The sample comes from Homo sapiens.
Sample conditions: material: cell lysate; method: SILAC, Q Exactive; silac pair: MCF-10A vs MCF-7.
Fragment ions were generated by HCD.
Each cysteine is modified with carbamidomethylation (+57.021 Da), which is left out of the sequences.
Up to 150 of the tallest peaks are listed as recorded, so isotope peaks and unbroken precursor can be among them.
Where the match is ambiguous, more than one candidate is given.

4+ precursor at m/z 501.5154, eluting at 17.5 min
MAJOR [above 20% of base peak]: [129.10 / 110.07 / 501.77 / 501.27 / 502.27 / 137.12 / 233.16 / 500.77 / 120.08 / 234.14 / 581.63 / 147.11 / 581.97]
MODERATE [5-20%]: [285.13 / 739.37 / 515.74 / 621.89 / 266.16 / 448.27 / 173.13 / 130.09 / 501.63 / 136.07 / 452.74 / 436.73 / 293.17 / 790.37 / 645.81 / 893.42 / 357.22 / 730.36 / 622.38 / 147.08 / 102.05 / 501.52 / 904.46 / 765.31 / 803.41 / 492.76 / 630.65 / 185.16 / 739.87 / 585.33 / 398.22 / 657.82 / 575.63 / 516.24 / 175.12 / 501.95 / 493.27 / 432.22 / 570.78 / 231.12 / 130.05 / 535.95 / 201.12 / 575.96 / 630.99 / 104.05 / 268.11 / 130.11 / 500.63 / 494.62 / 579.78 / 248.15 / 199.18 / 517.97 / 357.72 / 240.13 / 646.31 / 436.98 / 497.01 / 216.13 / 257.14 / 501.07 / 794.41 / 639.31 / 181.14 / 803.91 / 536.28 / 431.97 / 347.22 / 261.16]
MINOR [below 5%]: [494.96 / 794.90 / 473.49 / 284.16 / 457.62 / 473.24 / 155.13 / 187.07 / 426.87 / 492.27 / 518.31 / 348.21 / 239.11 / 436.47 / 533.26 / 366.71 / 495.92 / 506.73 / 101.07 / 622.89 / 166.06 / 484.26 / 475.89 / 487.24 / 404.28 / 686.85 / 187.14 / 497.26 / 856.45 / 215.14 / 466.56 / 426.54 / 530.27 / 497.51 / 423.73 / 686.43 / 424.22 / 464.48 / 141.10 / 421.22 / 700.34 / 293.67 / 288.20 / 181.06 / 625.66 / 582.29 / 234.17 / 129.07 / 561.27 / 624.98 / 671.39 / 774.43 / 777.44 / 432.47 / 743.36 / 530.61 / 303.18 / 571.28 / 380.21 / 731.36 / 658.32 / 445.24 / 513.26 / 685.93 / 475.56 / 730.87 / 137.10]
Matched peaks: 129.10 -> y1-H2O, 110.07 -> Imm-H, 233.16 -> a2, 120.08 -> Imm-F, 234.14 -> y2, 581.63 -> y15(3+), 147.11 -> y1, 581.97 -> y15(3+) 13C, 739.37 -> y13(2+), 448.27 -> y4, 130.09 -> y1-NH3, 136.07 -> Imm-Y, 293.17 -> y5(2+), 645.81 -> b11(2+), 357.22 -> y6(2+), 730.36 -> y13-H2O(2+), 102.05 -> Imm-E, 803.41 -> y14(2+), 630.65 -> y16(3+), 739.87 -> y13(2+) 13C, 585.33 -> y5, 398.22 -> b3, 535.95 -> y14(3+), 630.99 -> y16(3+) 13C, 130.11 -> y1-H2O 13C, 579.78 -> b10-NH3(2+), 357.72 -> y6(2+) 13C, 646.31 -> b11(2+) 13C, 497.01 -> precursor-H2O(4+), 216.13 -> y2-H2O, 794.41 -> y14-H2O(2+), 803.91 -> y14(2+) 13C, 347.22 -> y3, 261.16 -> b2, 794.90 -> y14-H2O(2+) 13C, 473.49 -> y16(4+) 13C, 284.16 -> y5-H2O(2+), 473.24 -> y16(4+), 348.21 -> y6-H2O(2+), 436.47 -> y15(4+), 497.26 -> precursor-NH3(4+), 497.51 -> precursor-NH3(4+) 13C, 293.67 -> y5(2+) 13C, 234.17 -> a2 13C, 380.21 -> b3-H2O
Candidate peptides:
1) IFHKYSGREGDKHTLSK - 0.99
Modifications: none
Elemental formula: C89H139N27O26
Calculated monoisotopic mass: 2002.0385 Da
Precursor error: -3.0 ppm
Backbone bonds with an ion: 10 of 16
Observed mass: 2002.032 Da
Order taken from the database: Y5-D11